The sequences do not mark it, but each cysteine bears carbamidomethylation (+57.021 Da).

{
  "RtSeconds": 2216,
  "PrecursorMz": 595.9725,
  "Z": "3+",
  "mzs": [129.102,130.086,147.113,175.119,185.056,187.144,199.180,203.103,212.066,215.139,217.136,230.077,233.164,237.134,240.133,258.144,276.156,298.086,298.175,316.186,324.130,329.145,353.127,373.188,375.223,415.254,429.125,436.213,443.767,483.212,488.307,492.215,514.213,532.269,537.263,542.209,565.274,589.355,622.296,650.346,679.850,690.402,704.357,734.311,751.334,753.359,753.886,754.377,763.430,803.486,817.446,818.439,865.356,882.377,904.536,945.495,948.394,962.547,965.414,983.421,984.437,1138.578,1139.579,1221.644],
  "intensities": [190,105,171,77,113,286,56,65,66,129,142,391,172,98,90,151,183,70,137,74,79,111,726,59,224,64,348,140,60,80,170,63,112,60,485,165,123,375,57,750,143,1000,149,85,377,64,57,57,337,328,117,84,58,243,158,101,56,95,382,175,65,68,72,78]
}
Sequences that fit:
* DNVVHGEMTLTTLVEK	very high
Theoretical neutral mass: 1784.8978 Da; Error: -1.2 ppm; From protein: threonine--tRNA ligase (NEZAVI_LOCUS11481, A0A9P0HIP2); Protein's organism: Nezara viridula
Peak labels: 129.102 -> y1-H2O, 130.086 -> y1-NH3, 147.113 -> y1, 187.144 -> int(TL-CO), 203.103 -> int(TT), 212.066 -> b2-H2O, 215.139 -> int(TL), 230.077 -> b2, 237.134 -> int(VH), 258.144 -> y2-H2O, 276.156 -> y2, 298.175 -> int(TLT-H2O), 316.186 -> int(TLT), 324.130 -> int(HGE), 329.145 -> b3, 375.223 -> y3, 415.254 -> int(TTLV), 443.767 -> y8-H2O^2, 483.212 -> b9-H2O^2, 488.307 -> y4, 492.215 -> b9^2, 565.274 -> b5, 589.355 -> y5, 622.296 -> b6, 679.850 -> y12^2, 690.402 -> y6, 734.311 -> b7-NH3, 751.334 -> b7, 803.486 -> y7, 865.356 -> b8-NH3, 882.377 -> b8, 904.536 -> y8, 965.414 -> b9-H2O, 983.421 -> b9, 1221.644 -> y11

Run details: The sample comes from Nezara viridula. Proteins were digested with trypsin. The data come from Q Exactive Plus.